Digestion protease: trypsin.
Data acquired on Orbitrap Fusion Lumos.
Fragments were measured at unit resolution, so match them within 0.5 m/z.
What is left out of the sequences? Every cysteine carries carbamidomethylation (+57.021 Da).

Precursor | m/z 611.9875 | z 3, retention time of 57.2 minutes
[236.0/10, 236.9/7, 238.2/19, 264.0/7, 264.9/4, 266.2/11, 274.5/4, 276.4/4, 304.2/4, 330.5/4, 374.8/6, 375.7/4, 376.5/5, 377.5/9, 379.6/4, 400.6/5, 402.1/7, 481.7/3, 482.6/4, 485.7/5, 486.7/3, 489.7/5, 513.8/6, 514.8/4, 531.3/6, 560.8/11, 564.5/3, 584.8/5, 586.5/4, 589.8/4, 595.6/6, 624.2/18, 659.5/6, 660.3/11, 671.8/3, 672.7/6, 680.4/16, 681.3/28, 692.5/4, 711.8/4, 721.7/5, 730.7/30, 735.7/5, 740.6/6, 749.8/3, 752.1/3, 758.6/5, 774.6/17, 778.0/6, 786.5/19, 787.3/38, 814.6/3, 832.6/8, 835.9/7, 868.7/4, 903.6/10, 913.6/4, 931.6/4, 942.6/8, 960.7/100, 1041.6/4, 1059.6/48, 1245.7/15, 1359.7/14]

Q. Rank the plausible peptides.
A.
1. YVLVNWVGEDVADARK	almost certain

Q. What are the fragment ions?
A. y(6)+ at 659.5 | y(6)++ at 330.5 | y(7)+ at 774.6 | y(8)+ at 903.6 | y(9)+ at 960.7 | y(10)+ at 1059.6 | y(11)+ at 1245.7 | y(12)+ at 1359.7 | y(12)++ at 680.4 | y(14)++ at 786.5 | b(3)+ at 376.5 | b(8)+ at 931.6 | b(6)-NH3+ at 758.6 | b(8)-H2O+ at 913.6

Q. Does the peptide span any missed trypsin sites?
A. Total missed: 1 (after R15).

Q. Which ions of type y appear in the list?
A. y6, y7, y8, y9, y10, y11, y12 and y14.

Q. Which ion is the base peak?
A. Identity of m/z 960.7: y(9)+ - the last 9 residues (GEDVADARK), charge 1+.

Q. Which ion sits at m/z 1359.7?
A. m/z 1359.7 is assigned as y(12)+, that is, the last 12 residues (NWVGEDVADARK), charge 1+.